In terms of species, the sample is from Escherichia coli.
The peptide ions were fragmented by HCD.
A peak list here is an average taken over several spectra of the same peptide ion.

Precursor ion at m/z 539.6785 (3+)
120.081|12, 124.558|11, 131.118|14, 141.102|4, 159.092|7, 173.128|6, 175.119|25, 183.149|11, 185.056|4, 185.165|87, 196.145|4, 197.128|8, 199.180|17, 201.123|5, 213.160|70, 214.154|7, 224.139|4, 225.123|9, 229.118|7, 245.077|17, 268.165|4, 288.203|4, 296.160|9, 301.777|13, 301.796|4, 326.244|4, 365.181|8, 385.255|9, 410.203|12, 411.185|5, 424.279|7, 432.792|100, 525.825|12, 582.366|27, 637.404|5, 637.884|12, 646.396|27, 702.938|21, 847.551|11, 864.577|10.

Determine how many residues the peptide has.
Its length is 14 residues.

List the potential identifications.
1) VLIQLADPLLRPIR - very high

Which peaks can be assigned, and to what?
[(175.119, "y1"), (185.165, "a2"), (213.160, "b2"), (288.203, "y2"), (326.244, "b3"), (385.255, "y3"), (424.279, "y7-NH3^2"), (432.792, "y7^2"), (525.825, "y9^2"), (582.366, "y10^2"), (637.884, "y11-NH3^2"), (646.396, "y11^2"), (702.938, "y12^2"), (847.551, "y7-NH3"), (864.577, "y7")]

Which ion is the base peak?
m/z 432.792 represents y7^2, namely the last 7 residues (PLLRPIR), charge 2+.